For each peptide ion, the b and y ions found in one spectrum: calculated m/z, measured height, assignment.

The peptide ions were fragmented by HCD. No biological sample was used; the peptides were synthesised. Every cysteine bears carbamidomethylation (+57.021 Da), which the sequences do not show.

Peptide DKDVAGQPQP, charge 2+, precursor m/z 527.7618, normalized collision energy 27
714.3417   100 (b7)
116.0706   73 (y1)
939.4531   62 (b9)
341.1819   57 (y3)
529.2617   22 (b5)
458.2245   19 (b4)
811.3945   9 (y8)
586.2831   7 (b6)
244.1292   6 (y2)
597.2991   5 (y6)
470.2302   5 (b9 2+)
357.6745   5 (b7 2+)
359.1561   4 (b3)
406.2009   4 (b8 2+)
469.2405   3 (y4)
526.2620   2 (y5)

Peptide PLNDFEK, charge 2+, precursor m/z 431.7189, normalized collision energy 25
652.2937   100 (y5)
765.3777   89 (y6)
211.1441   27 (b2)
423.2238   24 (y3)
440.2140   22 (b4)
147.1128   20 (y1)
538.2507   10 (y4)
276.1554   8 (y2)
325.1870   7 (b3)
716.3250   6 (b6)
587.2824   4 (b5)
383.1925   1 (y6 2+)

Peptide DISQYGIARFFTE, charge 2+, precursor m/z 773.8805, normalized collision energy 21
249.1081   100 (y2)
940.4887   89 (y8)
770.3832   70 (y6)
659.8250   64 (y11 2+)
1103.5520   52 (y9)
700.3539   52 (b12 2+)
1298.6528   48 (b11)
607.2722   44 (b5)
229.1183   39 (b2)
699.3461   37 (y5)
1004.5160   29 (b9)
444.2089   24 (b4)
777.3777   23 (b7)
1151.5844   21 (b10)
543.2449   21 (y4)
396.1765   19 (y3)
649.8300   17 (b11 2+)
1318.6426   17 (y11)
883.4672   15 (y7)
616.3090   14 (y10 2+)
664.2937   13 (b6)
848.4149   12 (b8)
148.0604   12 (y1)
316.1503   11 (b3)
576.2958   9 (b10 2+)
1231.6106   6 (y10)
502.7616   6 (b9 2+)
1399.7004   4 (b12)
552.2797   3 (y9 2+)
716.3670   1 (y12 2+)